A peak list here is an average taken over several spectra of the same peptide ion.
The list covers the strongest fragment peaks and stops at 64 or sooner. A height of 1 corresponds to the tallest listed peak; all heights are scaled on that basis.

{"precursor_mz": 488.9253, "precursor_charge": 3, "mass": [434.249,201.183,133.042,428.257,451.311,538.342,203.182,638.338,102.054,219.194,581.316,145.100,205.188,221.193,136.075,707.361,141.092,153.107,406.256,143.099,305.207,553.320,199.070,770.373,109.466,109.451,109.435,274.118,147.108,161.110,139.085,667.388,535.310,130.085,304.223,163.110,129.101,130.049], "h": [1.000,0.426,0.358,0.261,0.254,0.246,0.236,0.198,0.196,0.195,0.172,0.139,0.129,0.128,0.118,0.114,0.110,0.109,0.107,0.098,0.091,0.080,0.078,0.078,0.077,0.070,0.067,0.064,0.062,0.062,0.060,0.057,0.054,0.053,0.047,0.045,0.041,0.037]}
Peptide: (+304.21)-EFGC(+57.02)ESK(+304.21) (0.99)
PTMs: an iTRAQ 8-plex tag on the N-terminus, carbamidomethylation on C4 and an iTRAQ 8-plex tag on K7; Calculated mass: 1463.7540 Da; Backbone bonds with an ion: 6 of 6; Protein: Probable ribose-5-phosphate isomerase 3, chloroplastic (RPI3, Q9S726); Residues: 201-207; Taxon: Arabidopsis thaliana; Order not fixed by the main ion series: none
Ion assignments:
- Imm-E, 102.054
- Imm-C(cam), 133.042
- intact tag, 305.207
- a1, 406.256
- b1, 434.249
- y1, 451.311
- y2, 538.342
- a2, 553.320
- b2, 581.316
- b3, 638.338
- y3, 667.388

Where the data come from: The analysed material came from Arabidopsis thaliana. The data were collected using HCD fragmentation.